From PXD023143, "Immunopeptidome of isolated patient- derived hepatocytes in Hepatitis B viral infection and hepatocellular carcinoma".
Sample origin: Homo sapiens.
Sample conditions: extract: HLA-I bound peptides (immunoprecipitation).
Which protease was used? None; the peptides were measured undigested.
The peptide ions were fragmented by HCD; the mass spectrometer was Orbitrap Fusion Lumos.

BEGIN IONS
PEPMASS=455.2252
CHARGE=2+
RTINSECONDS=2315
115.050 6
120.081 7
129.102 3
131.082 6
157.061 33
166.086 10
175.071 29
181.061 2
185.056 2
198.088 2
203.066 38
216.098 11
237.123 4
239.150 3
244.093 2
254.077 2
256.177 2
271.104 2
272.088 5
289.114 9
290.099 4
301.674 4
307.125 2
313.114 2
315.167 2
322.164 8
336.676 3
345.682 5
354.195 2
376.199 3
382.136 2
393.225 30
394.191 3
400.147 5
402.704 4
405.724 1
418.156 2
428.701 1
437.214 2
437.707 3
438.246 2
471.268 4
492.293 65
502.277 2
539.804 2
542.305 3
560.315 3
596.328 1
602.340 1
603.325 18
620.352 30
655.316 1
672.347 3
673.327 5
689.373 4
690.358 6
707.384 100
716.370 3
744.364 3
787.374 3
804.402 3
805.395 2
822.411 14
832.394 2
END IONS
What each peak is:
Imm-F: 120.08
y1+: 166.09
a2+: 175.07
b2-H2O+: 185.06
SQ-H2O internal: 198.09
b2+: 203.07
SQ internal: 216.10
y2+: 237.12
VR internal: 256.18
b3-H2O+: 272.09
b3+: 290.10
SQV internal: 315.17
y6-NH3++: 345.68
y6++: 354.20
y3-NH3+: 376.20
y3+: 393.23
b4-H2O+: 400.15
y7-H2O++: 402.70
b4+: 418.16
SQVR internal: 471.27
y4+: 492.29
y5-NH3+: 603.33
y5+: 620.35
b6-H2O+: 655.32
b6+: 673.33
y6-H2O+: 689.37
y6-NH3+: 690.36
y6+: 707.38
a7+: 716.37
b7+: 744.36
y7-H2O+: 804.40
y7+: 822.41
Sequence: SDSQVRAF (near certain, 99%)
Mods: none
Chemical formula: C38H60N12O14
Theoretical neutral mass: 908.4352 Da
Mass error: +0.7 ppm
Matched intensity: 78%
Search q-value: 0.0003
Observed mass: 908.436 Da